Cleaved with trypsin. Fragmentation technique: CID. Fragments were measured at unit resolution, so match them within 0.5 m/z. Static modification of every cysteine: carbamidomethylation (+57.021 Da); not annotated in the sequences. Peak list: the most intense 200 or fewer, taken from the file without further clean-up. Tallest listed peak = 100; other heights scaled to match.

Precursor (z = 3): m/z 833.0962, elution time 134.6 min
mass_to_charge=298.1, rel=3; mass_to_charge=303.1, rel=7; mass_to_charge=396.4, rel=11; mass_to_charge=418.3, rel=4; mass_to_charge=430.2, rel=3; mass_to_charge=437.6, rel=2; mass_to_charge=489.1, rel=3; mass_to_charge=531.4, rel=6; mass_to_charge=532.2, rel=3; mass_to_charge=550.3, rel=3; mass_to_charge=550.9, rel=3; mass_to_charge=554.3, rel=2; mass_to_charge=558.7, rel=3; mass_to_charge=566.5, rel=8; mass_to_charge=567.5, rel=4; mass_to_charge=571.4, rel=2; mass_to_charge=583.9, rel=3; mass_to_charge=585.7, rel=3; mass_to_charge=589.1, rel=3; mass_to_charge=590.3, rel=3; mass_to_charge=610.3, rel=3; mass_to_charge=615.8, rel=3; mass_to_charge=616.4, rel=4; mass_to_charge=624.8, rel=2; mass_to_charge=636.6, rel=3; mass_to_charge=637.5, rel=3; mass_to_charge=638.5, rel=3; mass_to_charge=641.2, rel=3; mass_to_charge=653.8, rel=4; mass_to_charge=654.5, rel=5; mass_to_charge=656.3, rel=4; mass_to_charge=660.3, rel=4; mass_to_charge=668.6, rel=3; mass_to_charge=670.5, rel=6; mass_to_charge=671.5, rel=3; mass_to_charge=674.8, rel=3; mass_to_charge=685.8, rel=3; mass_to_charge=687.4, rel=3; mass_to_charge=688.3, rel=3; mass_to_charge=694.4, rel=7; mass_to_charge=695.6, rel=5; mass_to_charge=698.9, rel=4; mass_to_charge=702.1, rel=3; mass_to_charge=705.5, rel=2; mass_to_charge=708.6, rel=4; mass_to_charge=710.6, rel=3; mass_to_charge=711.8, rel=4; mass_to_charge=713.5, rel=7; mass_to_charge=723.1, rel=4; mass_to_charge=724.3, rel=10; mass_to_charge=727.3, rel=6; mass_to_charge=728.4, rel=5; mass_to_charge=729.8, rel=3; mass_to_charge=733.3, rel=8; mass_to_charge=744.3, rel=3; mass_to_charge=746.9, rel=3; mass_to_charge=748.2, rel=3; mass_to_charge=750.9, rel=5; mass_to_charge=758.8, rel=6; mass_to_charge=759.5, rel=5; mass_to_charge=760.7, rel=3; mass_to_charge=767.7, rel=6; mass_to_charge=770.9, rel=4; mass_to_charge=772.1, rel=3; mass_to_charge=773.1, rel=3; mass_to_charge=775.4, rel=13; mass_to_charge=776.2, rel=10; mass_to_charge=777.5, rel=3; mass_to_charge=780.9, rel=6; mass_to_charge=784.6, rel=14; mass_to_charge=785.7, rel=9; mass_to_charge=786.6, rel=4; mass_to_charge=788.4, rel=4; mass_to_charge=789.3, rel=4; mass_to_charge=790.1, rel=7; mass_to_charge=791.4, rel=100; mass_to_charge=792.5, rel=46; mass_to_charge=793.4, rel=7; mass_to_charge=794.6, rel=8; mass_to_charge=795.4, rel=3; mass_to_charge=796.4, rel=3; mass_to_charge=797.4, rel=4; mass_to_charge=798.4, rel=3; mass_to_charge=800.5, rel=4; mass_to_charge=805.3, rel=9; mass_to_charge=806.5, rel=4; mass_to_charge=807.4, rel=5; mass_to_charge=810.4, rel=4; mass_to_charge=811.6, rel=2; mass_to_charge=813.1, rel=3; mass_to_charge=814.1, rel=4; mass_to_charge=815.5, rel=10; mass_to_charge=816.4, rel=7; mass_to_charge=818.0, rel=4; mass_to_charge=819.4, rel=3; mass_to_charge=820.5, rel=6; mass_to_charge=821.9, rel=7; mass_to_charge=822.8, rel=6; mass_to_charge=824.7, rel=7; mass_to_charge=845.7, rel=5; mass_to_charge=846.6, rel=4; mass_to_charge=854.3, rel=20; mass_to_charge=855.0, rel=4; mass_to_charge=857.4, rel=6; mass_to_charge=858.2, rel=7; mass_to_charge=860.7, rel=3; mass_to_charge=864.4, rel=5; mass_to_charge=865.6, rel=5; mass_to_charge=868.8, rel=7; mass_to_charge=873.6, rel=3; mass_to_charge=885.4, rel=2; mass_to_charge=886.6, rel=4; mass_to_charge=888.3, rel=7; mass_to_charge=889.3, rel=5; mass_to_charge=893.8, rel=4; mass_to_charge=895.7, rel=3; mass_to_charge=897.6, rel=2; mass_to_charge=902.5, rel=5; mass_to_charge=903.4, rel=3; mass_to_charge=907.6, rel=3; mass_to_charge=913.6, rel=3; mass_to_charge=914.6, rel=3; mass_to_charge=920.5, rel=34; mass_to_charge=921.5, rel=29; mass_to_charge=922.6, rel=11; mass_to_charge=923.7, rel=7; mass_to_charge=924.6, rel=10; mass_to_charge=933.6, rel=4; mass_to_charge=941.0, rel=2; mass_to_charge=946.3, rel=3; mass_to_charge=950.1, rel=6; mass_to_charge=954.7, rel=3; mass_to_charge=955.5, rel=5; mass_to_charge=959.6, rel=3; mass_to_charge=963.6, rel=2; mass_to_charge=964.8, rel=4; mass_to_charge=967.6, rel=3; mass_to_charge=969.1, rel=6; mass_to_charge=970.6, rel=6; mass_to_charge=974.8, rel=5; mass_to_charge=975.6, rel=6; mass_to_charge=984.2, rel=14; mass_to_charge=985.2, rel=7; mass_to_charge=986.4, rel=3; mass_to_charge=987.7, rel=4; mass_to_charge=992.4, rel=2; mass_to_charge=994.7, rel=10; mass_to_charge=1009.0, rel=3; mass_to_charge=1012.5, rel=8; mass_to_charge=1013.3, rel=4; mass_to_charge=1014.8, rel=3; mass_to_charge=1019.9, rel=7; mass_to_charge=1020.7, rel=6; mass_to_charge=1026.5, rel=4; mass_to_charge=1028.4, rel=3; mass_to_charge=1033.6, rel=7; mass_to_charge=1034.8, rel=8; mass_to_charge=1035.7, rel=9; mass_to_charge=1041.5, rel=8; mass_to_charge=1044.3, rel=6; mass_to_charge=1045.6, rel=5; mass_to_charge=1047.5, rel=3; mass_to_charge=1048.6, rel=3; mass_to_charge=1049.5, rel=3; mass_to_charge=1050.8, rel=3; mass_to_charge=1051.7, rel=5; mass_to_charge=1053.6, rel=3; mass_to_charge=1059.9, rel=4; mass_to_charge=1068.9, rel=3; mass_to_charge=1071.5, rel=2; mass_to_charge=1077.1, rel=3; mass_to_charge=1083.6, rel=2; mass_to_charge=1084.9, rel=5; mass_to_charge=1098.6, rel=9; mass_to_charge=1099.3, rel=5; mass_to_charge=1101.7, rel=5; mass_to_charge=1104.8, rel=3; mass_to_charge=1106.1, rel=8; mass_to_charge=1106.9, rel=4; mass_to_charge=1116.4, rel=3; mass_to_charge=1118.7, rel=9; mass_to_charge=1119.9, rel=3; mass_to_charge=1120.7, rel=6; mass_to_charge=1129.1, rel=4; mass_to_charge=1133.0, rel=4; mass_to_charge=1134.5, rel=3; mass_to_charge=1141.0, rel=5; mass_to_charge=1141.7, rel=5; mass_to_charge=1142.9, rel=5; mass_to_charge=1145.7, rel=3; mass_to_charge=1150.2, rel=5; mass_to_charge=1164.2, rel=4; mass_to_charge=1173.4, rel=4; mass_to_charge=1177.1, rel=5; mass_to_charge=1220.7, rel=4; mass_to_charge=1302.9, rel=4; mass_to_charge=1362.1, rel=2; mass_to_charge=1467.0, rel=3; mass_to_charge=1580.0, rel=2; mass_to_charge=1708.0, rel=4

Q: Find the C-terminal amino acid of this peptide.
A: Arginine, symbol R.

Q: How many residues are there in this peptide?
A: Its length is 21 residues.

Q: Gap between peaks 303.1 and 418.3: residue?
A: The interval measures 115.2 and matches aspartate (D), residue mass 115.0.

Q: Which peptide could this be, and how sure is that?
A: AFKLPNLPYAYDALEPYIDQR 99%

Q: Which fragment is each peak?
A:
  303.1 y2
  396.4 y6^2
  418.3 y3
  531.4 y4
  694.4 y5
  724.3 b13-H2O^2 or b13-NH3^2
  733.3 b13^2
  784.6 b7
  791.4 y6
  792.5 y6 13C
  854.3 b15^2
  920.5 y7
  984.2 b17^2
  1033.6 y8

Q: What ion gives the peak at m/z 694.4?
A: It is y5 at m/z 694.4: the last 5 residues (YIDQR), charge 1+.

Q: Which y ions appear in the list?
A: y2, y3, y4, y5, y6, y7 and y8.

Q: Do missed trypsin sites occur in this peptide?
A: 1, C-terminal to K3.